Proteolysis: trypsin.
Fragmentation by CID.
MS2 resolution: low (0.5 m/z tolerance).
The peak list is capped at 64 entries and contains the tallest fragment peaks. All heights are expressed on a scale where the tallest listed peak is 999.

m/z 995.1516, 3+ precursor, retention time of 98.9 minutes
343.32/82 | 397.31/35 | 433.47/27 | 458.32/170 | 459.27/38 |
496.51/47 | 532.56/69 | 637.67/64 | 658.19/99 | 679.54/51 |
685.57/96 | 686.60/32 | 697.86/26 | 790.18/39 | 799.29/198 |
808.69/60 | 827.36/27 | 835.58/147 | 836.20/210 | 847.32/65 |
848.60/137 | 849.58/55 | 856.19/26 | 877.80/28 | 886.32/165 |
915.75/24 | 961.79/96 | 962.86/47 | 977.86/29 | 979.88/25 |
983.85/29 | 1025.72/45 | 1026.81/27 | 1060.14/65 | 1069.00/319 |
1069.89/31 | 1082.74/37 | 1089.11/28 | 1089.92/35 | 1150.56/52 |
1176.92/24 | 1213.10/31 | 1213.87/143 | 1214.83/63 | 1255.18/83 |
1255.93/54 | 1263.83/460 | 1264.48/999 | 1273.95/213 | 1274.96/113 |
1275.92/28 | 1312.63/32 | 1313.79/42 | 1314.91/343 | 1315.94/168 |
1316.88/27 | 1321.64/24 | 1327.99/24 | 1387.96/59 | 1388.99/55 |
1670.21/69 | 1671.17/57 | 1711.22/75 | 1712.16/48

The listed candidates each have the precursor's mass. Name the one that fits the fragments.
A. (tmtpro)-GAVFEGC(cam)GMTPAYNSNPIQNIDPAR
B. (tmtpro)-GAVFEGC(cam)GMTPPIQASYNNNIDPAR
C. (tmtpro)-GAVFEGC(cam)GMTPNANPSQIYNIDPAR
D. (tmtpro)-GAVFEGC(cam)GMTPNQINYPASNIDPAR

(tmtpro)-GAVFEGC(cam)GMTPNANPSQIYNIDPAR, choice C. Matching b and y ions: 17 for A, 18 for B, 25 for C and 17 for D.

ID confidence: 99%
Matched peaks:
1263.83: b21(2+)
1314.91: b10
1069.00: b18(2+)
1273.95: y11
799.29: b13(2+)
458.32: y4
1315.94: b10 13C
886.32: y16(2+)
835.58: y15(2+)
1213.87: b9
848.60: y7
1274.96: y11 13C
658.19: b10(2+)
685.57: y6
961.79: y8
343.32: y3
1711.22: b14
1670.21: y15
532.56: b3
847.32: b14-H2O(2+)
637.67: y11(2+)
1214.83: b9 13C
808.69: b5
1387.96: y12
1671.17: y15 13C
1388.99: y12 13C
849.58: y7 13C
1255.93: y11-H2O
679.54: b4
1712.16: b14 13C
962.86: y8 13C
1025.72: b7
790.18: b13-H2O(2+)
459.27: y4 13C
1082.74: b8
1089.92: y9
686.60: y6 13C
433.47: b2
1026.81: b7 13C
856.19: b14(2+)
1176.92: y10